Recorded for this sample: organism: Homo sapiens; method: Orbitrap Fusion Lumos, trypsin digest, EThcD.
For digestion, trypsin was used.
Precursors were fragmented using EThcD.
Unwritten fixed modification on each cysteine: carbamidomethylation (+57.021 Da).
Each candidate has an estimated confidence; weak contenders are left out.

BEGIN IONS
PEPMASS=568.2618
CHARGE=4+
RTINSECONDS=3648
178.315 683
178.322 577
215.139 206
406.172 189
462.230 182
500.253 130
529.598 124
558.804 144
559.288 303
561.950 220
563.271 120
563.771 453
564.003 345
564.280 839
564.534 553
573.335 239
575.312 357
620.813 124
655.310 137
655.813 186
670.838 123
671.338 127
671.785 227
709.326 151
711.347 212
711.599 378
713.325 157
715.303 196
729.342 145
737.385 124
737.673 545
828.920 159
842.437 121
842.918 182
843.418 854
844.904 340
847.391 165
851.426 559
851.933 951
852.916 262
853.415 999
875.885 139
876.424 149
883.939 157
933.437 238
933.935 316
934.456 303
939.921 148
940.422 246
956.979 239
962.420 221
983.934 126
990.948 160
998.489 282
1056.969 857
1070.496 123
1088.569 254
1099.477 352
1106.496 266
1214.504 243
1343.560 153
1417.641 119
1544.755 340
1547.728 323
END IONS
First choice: WSDDAALADHDQSAHIQSFR
Probability correct: 0.99
Other possibilities: none found
Modified residues: none; Chemical formula: C97H140N30O34; Precursor mass error: +1.4 ppm; Share of listed intensity explained: 25%; Backbone bonds with an ion: 12 of 19; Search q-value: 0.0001
Ions assigned: y16++ (883.939), z7 (842.437), z11++ (655.310), z17++ (933.437), z18++ (990.948), c3 (406.172), c8 (847.391), c9 (962.420), c10 (1099.477), c11 (1214.504), c12++ (671.785), c13++ (715.303), c16++ (875.885), c17++ (939.921), c19++ (1056.969), precursor-NH3++++ (564.003), z11++ 13C (655.813), z17++ 13C (933.935), c17++ 13C (940.422)